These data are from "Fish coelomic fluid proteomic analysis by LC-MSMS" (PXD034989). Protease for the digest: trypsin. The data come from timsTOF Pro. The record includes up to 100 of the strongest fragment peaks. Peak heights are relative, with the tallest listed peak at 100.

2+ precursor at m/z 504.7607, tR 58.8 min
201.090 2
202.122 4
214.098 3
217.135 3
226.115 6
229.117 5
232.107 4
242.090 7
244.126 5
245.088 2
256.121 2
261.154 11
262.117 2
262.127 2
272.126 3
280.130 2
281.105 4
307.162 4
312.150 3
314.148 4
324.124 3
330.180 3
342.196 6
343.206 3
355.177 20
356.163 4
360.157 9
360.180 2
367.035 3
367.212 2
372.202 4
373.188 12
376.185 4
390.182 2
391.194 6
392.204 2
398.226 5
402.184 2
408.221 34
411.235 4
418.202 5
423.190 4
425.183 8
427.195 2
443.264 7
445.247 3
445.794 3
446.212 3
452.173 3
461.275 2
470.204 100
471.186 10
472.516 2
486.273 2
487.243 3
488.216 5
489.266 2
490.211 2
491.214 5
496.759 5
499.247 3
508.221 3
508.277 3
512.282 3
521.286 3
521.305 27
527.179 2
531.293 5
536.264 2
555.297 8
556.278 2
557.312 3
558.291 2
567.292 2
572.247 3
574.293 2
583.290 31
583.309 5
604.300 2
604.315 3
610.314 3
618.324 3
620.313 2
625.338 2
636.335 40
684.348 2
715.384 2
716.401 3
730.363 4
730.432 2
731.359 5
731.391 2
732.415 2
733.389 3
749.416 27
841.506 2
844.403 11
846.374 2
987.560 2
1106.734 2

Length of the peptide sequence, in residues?
The peptide is 8 residues long.

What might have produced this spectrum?
QMLDIFNK (confident, 99%)

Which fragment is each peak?
internal-LD (229.117), a2 (232.107), b2-H2O (242.090), y2-NH3 (244.126), y2 (261.154), internal-FN (262.117), b3-H2O (355.177), b3-NH3 (356.163), internal-MLD (360.157), b3 (373.188), internal-DIF (376.185), y3-NH3 (391.194), y3 (408.221), b4-H2O (470.204), b4-NH3 (471.186), b4 (488.216), internal-LDIF (489.266), y4 (521.305), b5-H2O (583.290), y5-H2O (618.324), y5 (636.335), b6-H2O (730.363), y6 (749.416), b7-H2O (844.403)

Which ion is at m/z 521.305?
The signal at m/z 521.305 corresponds to y4, namely the last 4 residues (IFNK), charge 1+.

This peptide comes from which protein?
Carboxylic ester hydrolase (A0A8C1IEV1, Cyprinus carpio), residues 367 to 374; it is shared, with other genes numbering 3.

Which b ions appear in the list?
b3 and b4.

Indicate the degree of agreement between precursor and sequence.
Calc. m/z 504.7628, error -4.1 ppm.